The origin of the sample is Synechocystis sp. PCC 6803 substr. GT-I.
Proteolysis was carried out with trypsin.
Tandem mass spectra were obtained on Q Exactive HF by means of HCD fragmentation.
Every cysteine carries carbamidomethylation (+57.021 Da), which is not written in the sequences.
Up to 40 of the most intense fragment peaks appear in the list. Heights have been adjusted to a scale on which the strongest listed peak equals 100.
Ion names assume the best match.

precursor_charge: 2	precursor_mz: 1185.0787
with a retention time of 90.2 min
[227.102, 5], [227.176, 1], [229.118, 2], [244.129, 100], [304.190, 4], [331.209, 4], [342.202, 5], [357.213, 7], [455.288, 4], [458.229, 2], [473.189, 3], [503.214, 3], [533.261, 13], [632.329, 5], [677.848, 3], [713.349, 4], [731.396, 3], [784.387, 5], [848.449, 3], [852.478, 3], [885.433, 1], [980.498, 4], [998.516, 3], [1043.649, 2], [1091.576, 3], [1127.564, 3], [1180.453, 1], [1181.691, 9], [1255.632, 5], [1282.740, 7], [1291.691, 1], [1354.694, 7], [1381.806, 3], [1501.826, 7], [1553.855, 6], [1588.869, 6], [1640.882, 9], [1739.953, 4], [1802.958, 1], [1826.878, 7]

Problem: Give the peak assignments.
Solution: 244.129 y2; 357.213 y3; 503.214 b4; 713.349 b6; 784.387 b7; 885.433 b8; 998.516 b9; 1127.564 b10; 1255.632 b11; 1354.694 b12; 1826.878 b16; 227.102 y2-NH3; 980.498 b9-H2O; 229.118 internal-LD; 473.189 internal-LDED

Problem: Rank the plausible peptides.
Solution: FPEEPIATLEQVLDEDWLPQ - confident

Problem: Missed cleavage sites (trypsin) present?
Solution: Missed sites: 0.

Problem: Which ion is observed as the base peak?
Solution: m/z 244.129 is labelled y2, which refers to the last 2 residues (PQ), charge 1+.

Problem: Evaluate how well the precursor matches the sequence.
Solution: The mass error is -1.9 ppm, as the calculated m/z is 1185.0810.